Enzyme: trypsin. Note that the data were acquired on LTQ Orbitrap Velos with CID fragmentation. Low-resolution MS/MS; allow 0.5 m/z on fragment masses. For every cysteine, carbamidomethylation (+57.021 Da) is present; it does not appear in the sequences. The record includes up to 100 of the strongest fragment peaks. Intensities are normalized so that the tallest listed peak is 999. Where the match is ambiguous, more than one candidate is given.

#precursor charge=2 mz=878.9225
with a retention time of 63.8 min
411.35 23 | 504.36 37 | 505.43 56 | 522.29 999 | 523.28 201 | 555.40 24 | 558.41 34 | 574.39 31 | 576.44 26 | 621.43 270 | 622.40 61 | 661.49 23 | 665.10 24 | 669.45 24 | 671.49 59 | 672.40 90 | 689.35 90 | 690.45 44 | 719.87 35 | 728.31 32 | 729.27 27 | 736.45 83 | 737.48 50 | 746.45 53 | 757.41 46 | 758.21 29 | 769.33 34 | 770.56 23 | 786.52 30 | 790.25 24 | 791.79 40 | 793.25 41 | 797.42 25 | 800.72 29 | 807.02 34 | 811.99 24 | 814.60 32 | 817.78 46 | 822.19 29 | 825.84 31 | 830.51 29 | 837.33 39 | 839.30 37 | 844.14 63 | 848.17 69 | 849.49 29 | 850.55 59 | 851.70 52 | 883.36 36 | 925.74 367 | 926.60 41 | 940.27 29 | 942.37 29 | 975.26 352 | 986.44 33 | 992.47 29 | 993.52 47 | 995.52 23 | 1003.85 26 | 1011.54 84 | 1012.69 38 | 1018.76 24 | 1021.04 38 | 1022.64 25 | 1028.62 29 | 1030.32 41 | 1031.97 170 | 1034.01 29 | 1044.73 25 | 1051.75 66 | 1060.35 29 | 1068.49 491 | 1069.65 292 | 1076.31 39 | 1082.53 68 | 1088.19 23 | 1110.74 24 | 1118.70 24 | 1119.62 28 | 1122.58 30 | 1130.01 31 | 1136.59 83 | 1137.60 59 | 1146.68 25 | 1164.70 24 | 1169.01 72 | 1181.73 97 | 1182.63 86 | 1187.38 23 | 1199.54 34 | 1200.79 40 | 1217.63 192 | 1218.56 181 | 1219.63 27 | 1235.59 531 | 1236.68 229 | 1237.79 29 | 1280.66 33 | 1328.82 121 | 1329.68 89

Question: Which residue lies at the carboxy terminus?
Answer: Arginine (R)

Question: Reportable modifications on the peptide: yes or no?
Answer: No, there is none to report.

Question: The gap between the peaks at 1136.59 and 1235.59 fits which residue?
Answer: A residue mass of 99.07, that of valine (V), matches the observed gap of 99.00.

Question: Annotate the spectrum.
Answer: 522.29 [y4], 1235.59 [b12], 1068.49 [y9], 1069.65 [y9 isotope], 621.43 [y5], 1236.68 [b12 isotope], 523.28 [y4 isotope], 1217.63 [b12-H2O], 1328.82 [y11], 1181.73 [y10], 672.40 [b7-NH3], 689.35 [b7], 1329.68 [y11 isotope], 1182.63 [y10 isotope], 1011.54 [y8], 736.45 [y6], 1136.59 [b11], 622.40 [y5 isotope], 1137.60 [b11 isotope], 746.45 [b8], 737.48 [y6 isotope], 690.45 [b7 isotope], 1012.69 [y8 isotope], 504.36 [y4-H2O], 1119.62 [b11-NH3], 661.49 [a7]

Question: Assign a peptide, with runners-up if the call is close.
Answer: {"GDAGQFLGQFDVPSYR": "99%"}

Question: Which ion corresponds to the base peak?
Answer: Assignment for m/z 522.29: y4, i.e. the last 4 residues (PSYR), charge 1+.